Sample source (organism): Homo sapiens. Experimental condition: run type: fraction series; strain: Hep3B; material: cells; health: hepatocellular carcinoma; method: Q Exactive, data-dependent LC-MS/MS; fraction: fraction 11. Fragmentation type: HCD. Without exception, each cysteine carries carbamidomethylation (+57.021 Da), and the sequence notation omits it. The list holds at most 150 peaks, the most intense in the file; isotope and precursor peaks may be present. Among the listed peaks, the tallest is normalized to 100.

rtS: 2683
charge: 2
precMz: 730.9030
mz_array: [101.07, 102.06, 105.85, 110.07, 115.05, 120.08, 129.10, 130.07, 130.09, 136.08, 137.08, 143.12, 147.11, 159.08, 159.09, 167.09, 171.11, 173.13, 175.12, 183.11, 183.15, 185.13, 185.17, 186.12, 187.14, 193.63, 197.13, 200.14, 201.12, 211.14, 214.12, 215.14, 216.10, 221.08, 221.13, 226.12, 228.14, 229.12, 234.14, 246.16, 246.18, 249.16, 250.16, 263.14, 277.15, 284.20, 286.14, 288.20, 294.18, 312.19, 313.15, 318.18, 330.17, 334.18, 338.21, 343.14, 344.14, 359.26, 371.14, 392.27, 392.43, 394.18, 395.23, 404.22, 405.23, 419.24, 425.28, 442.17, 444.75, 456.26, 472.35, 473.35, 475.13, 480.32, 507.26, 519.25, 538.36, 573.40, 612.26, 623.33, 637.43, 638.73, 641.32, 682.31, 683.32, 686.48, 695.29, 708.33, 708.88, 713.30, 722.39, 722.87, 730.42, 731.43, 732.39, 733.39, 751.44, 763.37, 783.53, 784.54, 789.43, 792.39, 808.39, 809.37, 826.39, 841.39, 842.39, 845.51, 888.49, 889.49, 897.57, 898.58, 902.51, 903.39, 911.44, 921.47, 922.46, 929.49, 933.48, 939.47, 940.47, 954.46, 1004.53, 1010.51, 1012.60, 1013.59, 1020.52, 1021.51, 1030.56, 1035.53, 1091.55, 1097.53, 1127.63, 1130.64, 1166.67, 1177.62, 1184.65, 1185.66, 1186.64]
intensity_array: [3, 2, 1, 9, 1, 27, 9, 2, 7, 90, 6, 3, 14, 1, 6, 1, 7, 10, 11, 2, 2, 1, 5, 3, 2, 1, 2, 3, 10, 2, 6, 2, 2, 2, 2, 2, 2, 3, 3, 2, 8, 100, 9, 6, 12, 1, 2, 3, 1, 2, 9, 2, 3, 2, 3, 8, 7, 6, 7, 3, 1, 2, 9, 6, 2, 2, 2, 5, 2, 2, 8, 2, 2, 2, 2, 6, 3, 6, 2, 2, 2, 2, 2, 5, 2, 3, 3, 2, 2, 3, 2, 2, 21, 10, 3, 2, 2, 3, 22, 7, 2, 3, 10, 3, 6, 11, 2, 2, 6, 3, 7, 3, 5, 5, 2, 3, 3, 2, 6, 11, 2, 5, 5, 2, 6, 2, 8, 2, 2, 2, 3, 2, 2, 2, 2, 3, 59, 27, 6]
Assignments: 249.16 is a2; 136.08 is Imm-Y; 1184.65 is y11; 1185.66 is y11 isotope; 783.53 is y7; 147.11 is y1; 277.15 is b2; 129.10 is y1-H2O; 250.16 is a2 isotope; 472.35 is y4; 246.18 is y2; 897.57 is y8; 784.54 is y7 isotope; 130.09 is y1-NH3; 171.11 is int(IG); 573.40 is y5; 1012.60 is y9; 359.26 is y3; 137.08 is Imm-Y isotope; 686.48 is y6; 143.12 is int(IG-CO); 538.36 is int(PLTLI); 898.58 is y8 isotope; 392.27 is y7^2; 215.14 is int(LT); 1013.59 is y9 isotope; 473.35 is y4 isotope; 211.14 is int(PL); 637.43 is int(PLTLIV); 334.18 is b3; 312.19 is int(PLT); 286.14 is int(IGD); 722.39 is precursor-NH3^2; 183.15 is int(PL-CO); 425.28 is int(PLTL); 1127.63 is y10; 187.14 is int(LT-CO); 197.13 is int(LT-H2O); 294.18 is int(PLT-H2O)
Peptide matches:
- YIGDDNPLTLIVK: confident
Chemical formula: C67H109N15O21
Share of listed intensity explained: 53%
Bond coverage: 11 of 12
Species: Homo sapiens
Order not shown by the fragments: Y1-I2